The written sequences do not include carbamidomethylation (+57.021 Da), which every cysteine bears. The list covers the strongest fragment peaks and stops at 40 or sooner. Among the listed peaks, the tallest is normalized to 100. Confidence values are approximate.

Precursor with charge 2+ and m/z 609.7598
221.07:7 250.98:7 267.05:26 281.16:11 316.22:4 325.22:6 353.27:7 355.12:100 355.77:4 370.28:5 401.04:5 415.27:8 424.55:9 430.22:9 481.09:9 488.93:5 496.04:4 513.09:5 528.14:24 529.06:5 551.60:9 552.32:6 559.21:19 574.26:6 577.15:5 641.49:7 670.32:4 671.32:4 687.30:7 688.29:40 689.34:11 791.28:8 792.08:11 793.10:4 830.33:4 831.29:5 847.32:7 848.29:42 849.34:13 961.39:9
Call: EGALCEENMR[+10.0083]
Confidence: secure
Monoisotopic mass: 1217.5044 Da
Precursor error: +0.5 ppm
Bonds covered: 6 of 9
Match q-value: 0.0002
Source protein: Elongation factor 2 (EEF2, P13639)
Location: 689-698
Neutral mass: 1217.505 Da
Residues whose order the peaks leave open: E1-A3, M9-R10
Peak annotations: 316.22 y2; 430.22 y3; 559.21 y4; 688.29 y5; 848.29 y6; 424.55 y6++; 961.39 y7; 481.09 y7++; 670.32 y5-H2O; 830.33 y6-H2O; 831.29 y6-NH3; 353.27 b4-H2O; 689.34 y5 M+1; 849.34 y6 M+1

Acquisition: The specimen is from Homo sapiens. SILAC-labelled (light/medium/heavy) RPE-1 cells lysed in NP40 buffer; GFP nanotrap immunoisolation; pooled beads eluted in LDS buffer; SDS-PAGE separation; LC-MS/MS on LTQ Orbitrap Velos. Recorded for this sample: strain: RPE-1; material: cell lysate; extract: GFP nanotrap immunoprecipitation; silac channels: GFP (light), GFP-SNX3 (medium), GFP-SNX12 (heavy). Digested with trypsin. Recorded with CID fragmentation (instrument: LTQ Orbitrap Velos). Expect fragment mass errors of up to 0.5 m/z.